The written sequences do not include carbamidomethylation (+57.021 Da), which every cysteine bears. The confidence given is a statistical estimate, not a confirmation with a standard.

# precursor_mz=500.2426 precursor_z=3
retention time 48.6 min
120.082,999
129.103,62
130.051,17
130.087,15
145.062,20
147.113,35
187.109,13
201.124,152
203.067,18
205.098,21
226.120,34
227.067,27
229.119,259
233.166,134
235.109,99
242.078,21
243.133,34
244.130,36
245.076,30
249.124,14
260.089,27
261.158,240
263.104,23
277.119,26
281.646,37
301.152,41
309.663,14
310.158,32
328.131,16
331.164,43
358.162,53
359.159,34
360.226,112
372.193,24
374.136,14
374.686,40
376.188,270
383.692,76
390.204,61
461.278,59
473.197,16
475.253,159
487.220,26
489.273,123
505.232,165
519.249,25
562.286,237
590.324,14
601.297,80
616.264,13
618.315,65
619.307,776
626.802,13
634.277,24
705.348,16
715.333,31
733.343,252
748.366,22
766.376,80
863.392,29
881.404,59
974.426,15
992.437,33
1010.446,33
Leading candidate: VEFLEDFGSDVNK - very high, 99%
Modified residues: none
Molecular formula: C67H99N15O24
Calculated monoisotopic mass: 1497.6987 Da
Error: +4.8 ppm
Cleavages seen: 11 of 12
Source protein: Pre-mRNA-processing factor 39 (PRPF39, Q86UA1)
Precursor neutral mass: 1497.706 Da
Ions assigned: y1 147.113, y2 261.158, y3 360.226, y4 475.253, y5 562.286, y5^2 281.646, y6 619.307, y6^2 310.158, y7 766.376, y7^2 383.692, y8 881.404, y9 1010.446, b2 229.119, b3 376.188, b4 489.273, b5 618.315, b6 733.343, y1-18 129.103, y1-17 130.087, y2-17 244.130, y6-18 601.297, y6-18^2 301.152, y7-18 748.366, y7-18^2 374.686, y8-18 863.392, y9-18 992.437, y11-18^2 626.802, b6-18 715.333, a2 201.124, a4 461.278, a5 590.324, a6 705.348, int GS 145.062, int SD 203.067, int FG 205.098, int ED-18 227.067, int DF-28 235.109, int GSD-18 242.078, int LE 243.133, int ED 245.076, int EF-28 249.124, int GSD 260.089, int DF 263.104, int EF 277.119, int LED 358.162, int GSDV 359.159, int EFL-18 372.193, int EFL 390.204, int FLED 505.232, int EFLE 519.249, immonium F 120.082

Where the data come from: Sampled organism(s): Homo sapiens. The protease used was trypsin. Frag. method: HCD.